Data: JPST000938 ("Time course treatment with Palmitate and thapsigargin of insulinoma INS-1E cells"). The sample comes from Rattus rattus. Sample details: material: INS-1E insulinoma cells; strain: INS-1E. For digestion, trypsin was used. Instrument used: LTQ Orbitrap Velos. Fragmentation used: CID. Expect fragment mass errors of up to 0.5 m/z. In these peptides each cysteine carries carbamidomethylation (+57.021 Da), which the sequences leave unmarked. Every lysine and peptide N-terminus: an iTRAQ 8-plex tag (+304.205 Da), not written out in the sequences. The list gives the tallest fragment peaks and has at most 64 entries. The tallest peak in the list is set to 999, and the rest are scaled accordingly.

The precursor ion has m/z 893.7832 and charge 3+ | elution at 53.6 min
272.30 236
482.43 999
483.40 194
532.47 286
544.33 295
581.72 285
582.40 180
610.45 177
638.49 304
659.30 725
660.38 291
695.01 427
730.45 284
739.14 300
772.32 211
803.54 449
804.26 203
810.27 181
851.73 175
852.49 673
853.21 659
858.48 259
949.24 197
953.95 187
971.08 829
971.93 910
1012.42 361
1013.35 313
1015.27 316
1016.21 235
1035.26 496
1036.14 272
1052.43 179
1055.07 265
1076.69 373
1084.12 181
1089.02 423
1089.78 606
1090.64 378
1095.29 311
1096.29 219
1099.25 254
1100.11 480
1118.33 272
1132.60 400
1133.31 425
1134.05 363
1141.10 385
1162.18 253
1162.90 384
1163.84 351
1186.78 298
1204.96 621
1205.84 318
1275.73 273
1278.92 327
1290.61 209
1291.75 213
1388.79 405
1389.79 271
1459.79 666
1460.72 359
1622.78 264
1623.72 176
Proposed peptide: AM[+15.9949]DPQAEVLLAYEM[+15.9949]NGQPLPR - high
Cleavages seen: 9 of 20
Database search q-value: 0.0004
Protein match: Sulfite oxidase, mitochondrial (Suox, Q07116)
Protein positions: 340-360
Neutral mass: 2678.328 Da
Residues the ladder does not order: A1-D3, P4-E7, V8-L9, E13-G16, P18-L19, P20-R21
What each peak is: y(2) = 272.30 | y(4) = 482.43 | y(4) M+1 = 483.40 | b(7)++ = 532.47 | y(5) = 610.45 | b(3) = 638.49 | b(10)++ = 695.01 | b(11)++ = 730.45 | b(19)++ = 1204.96 | b(9) = 1275.73 | y(11) = 1291.75 | b(10) = 1388.79 | b(10) M+1 = 1389.79 | b(11) = 1459.79 | b(11) M+1 = 1460.72 | b(12) = 1622.78 | b(12) M+1 = 1623.72